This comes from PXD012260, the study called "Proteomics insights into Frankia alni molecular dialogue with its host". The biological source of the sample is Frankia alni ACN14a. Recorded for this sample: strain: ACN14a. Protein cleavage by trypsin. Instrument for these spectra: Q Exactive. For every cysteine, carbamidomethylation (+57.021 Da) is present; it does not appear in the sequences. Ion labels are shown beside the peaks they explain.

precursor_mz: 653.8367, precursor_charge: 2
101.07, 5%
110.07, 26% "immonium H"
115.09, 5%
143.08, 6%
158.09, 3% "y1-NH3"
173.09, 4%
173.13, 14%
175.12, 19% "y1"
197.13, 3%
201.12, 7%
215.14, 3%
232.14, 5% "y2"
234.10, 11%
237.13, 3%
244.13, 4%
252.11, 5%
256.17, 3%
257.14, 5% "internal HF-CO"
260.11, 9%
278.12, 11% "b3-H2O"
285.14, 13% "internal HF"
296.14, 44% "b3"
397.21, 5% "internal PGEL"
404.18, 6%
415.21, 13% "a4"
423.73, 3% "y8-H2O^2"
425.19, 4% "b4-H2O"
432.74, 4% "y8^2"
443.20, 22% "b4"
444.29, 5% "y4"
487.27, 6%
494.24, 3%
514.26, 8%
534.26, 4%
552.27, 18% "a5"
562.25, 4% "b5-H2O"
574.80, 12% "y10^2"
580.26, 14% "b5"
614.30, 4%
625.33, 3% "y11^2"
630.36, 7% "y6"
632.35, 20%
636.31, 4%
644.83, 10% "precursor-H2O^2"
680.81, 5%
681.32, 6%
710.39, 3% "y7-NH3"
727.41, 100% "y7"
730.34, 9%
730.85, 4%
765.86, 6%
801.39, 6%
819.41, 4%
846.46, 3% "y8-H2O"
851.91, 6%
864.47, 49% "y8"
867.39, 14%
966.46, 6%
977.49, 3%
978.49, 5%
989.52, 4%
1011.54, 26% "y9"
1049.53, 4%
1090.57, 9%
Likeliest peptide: GTHFHPGELVGR
Match confidence: very high
Not ruled out: nothing close
Modified residues: none; Molecular formula: C58H87N19O16; Calculated mass: 1305.6578 Da; Precursor error: +0.8 ppm; Share of listed intensity explained: 66%; Backbone bonds with an ion: 9 of 11; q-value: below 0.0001; Measured neutral mass: 1305.659 Da